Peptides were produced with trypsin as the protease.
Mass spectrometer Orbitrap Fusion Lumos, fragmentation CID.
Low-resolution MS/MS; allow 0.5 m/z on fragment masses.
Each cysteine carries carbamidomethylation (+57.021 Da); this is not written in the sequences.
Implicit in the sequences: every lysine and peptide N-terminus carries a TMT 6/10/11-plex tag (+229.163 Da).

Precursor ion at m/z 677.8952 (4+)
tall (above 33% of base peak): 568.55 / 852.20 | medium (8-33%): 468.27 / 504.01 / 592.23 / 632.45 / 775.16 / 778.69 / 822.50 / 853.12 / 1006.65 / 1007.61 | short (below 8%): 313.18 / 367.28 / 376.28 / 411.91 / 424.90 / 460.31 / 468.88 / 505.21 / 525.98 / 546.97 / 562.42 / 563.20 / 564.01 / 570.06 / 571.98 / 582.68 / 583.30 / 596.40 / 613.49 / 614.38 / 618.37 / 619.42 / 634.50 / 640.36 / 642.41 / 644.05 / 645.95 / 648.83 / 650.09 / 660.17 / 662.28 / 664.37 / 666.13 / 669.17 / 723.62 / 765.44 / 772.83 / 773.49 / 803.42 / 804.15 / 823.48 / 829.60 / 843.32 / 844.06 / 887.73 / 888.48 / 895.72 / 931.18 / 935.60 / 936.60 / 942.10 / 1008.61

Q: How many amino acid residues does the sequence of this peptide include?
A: Peptide length = 18 residues.

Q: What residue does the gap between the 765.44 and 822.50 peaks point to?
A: A gap of 57.06 fits glycine (G), residue mass 57.02.

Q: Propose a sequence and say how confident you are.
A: QIFFGLAPGWVVNMADKK 99%

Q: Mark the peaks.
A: 376.28 (y_1), 424.90 (y_3^2), 460.31 (y_4^2), 468.27 (b_6^2), 504.01 (b_7^2), 525.98 (y_5^2), 568.55 (y_11^3), 592.23 (y_12^3), 632.45 (y_7^2), 723.62 (b_11^2), 765.44 (b_4), 775.16 (y_9^2), 803.42 (y_10^2), 822.50 (b_5), 823.48 (b_5 iso1), 852.20 (y_11^2), 887.73 (y_12^2), 895.72 (b_14^2), 931.18 (b_15^2), 935.60 (b_6), 936.60 (b_6 iso1), 1006.65 (b_7), 1007.61 (b_7 iso1)